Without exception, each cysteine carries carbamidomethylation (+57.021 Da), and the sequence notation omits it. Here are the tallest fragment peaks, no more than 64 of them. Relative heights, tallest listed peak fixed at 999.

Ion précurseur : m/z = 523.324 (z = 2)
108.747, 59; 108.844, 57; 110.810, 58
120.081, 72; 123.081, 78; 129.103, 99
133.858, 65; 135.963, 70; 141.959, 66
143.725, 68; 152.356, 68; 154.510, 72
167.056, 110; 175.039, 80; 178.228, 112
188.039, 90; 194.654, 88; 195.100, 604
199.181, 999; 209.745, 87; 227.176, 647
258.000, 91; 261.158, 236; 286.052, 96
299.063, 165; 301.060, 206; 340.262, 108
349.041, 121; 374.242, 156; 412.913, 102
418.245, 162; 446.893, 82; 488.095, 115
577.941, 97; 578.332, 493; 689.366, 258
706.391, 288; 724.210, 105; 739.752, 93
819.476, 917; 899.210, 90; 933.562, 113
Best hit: LLLQGFLNK, near certain, 99%
Mods: none
Theoretical neutral mass: 1044.6332 Da
Intensity explained: 55%
Protein: DNA polymerase (PBANKA_0613200, A0A509AH41)
Position in protein: 661-669
Taxon: Plasmodium berghei
Precursor neutral mass: 1044.633 Da
Residues the ladder does not order: G5-F6, N8-K9
Peaks accounted for:
| m/z | ion |
|---|---|
| 120.081 | imm(F) |
| 129.103 | y1-H2O |
| 199.181 | a2 |
| 227.176 | b2 |
| 261.158 | y2 |
| 340.262 | b3 |
| 374.242 | y3 |
| 578.332 | y5 |
| 689.366 | y6-NH3 |
| 706.391 | y6 |
| 819.476 | y7 |

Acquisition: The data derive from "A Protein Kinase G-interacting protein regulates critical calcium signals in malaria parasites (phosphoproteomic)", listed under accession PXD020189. Sample origin: Plasmodium berghei ANKA. The study examines how the cGMP-dependent protein kinase PKG controls calcium signals in malaria parasites through its partner protein ICM1. Phosphoproteomic analysis in Plasmodium berghei gametocytes maps a densely phosphorylated ICM1 region whose phosphorylation depends on PKG activity. Recorded for this sample: strain: ANKA. Protein cleavage by trypsin. The data come from Orbitrap Fusion Lumos.